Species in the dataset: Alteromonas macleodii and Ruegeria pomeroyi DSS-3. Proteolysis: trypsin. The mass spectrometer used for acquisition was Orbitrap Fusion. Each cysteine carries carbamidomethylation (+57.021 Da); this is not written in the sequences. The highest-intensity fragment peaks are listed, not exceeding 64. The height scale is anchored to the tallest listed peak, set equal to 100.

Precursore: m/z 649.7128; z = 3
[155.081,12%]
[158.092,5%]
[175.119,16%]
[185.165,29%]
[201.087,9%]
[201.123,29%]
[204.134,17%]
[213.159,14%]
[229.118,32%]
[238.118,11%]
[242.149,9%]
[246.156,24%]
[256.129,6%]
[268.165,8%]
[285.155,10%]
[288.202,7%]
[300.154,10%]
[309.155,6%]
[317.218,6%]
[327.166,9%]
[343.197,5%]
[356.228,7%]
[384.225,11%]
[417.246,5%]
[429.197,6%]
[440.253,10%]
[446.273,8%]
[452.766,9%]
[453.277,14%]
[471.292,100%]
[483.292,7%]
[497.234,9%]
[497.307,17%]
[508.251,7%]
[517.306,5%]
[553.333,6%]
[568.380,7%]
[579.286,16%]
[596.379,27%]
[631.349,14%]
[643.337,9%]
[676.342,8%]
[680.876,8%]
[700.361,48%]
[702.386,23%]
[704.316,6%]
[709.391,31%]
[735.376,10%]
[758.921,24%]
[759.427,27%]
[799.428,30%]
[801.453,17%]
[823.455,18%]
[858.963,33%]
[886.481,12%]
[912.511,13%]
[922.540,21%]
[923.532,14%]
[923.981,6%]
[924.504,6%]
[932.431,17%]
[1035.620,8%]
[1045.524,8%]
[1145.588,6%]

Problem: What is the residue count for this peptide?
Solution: Peptide length = 22 residues.

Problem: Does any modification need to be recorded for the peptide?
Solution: No, none.

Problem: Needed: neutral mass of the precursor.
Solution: 1946.117 Da, calculated as (m/z − 1.00728) × 3.

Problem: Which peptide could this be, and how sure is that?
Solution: VLGGGLVPASAILVGGDPGIGK
Match confidence: 99%
Other possibilities: nothing close

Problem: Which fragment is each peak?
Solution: y2 = 204.134; y3 = 317.218; y5 = 471.292; y7 = 643.337; y8 = 700.361; y9 = 799.428; y10 = 912.511; b2 = 213.159; b5 = 384.225; b6 = 497.307; b7 = 596.379; b11 = 922.540; b12 = 1035.620; y4-H2O = 356.228; a2 = 185.165; a7 = 568.380; int. PAS-H2O = 238.118; int. PAS = 256.129; int. VPA = 268.165; int. LGGG = 285.155; int. PASA = 327.166; int. ASAI = 343.197; int. PASAIL = 553.333

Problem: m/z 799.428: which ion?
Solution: m/z 799.428 is assigned as y9, that is, the last 9 residues (VGGDPGIGK), charge 1+.

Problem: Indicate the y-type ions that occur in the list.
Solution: y2, y3, y5, y7, y8, y9 and y10.

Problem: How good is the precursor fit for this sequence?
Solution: Theoretical m/z = 649.7140, thus error = -1.8 ppm.

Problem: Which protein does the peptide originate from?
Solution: DNA repair protein RadA (radA, Q5LQ22, Ruegeria pomeroyi), residues 79 to 100.